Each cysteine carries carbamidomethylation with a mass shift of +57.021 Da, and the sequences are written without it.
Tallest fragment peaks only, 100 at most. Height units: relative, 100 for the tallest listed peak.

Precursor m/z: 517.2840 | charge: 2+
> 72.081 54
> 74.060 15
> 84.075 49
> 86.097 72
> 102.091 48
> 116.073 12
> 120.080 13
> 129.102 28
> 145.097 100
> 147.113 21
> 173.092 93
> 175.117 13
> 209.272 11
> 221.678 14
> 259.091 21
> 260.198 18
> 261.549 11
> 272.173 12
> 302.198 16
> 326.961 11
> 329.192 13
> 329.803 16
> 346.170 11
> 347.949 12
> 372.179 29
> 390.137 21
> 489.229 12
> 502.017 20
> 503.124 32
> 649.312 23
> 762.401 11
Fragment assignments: 147.11 -> y1 +K | 260.20 -> y2 +I | 649.31 -> y5 +EEM | 762.40 -> y6 +I | 173.09 -> b2 +TA | 129.10 -> y1-H2O | 74.06 -> a1 | 145.10 -> a2 | 259.09 -> internal EE | 372.18 -> internal IEE | 72.08 -> immonium V | 86.10 -> immonium L/I
Matches:
  TAVIEEMIK: very high, 99%
Elemental formula: C45H80N10O15S
Matched intensity: 58%
Bond coverage: 5 of 8
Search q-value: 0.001
Precursor neutral mass: 1032.553 Da
Residues the ladder does not order: T1-A2, E5-M7

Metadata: The sample was prepared from Streptococcus pneumoniae TIGR4. The sample: strain: TIGR4; material: purified 70S ribosome; genotype: wild type; extract: in-gel trypsin digest, three gel slices. Protease: trypsin. MS used: Q Exactive HF.